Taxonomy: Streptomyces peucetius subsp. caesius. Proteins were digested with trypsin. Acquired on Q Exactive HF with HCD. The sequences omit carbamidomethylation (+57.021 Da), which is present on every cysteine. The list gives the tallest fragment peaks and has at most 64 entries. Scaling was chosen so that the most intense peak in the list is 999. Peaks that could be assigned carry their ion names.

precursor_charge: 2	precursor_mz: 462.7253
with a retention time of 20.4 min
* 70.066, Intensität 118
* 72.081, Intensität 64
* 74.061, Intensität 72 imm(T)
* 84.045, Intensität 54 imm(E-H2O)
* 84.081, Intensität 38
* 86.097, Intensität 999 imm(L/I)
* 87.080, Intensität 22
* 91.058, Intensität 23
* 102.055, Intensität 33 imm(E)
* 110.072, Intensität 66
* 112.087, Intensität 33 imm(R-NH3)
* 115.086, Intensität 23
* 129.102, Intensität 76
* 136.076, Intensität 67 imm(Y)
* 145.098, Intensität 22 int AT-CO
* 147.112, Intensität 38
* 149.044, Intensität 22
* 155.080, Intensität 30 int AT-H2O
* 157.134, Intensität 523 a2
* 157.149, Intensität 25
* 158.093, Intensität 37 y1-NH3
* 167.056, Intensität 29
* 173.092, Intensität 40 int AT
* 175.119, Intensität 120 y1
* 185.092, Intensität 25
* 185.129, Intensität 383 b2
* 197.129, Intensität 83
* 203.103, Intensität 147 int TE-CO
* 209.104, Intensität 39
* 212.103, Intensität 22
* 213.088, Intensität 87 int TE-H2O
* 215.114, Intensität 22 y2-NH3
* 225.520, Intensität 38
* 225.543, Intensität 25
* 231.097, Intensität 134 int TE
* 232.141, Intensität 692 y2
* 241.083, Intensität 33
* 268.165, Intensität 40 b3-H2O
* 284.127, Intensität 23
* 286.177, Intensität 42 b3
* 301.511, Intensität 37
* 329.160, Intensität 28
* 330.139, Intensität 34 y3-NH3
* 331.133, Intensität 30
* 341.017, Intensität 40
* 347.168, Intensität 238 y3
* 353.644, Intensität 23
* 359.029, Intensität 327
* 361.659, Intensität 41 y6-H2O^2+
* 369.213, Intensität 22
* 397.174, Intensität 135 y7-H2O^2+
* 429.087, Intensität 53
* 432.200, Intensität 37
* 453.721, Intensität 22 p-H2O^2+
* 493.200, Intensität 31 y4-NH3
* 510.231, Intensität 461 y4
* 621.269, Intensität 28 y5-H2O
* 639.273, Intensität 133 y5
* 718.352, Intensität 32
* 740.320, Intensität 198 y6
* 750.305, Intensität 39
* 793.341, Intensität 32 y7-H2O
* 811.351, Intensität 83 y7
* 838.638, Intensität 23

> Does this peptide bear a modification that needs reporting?
Yes, the following: deamidation on N6.

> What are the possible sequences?
LATEYN[Deamidated]GR (high)

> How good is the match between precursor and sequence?
Theory gives m/z 462.7247; the error is then +1.3 ppm.

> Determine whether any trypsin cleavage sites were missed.
No missed sites.

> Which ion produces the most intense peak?
What appears at m/z 86.097 is imm(L/I), namely the immonium ion of leucine or isoleucine.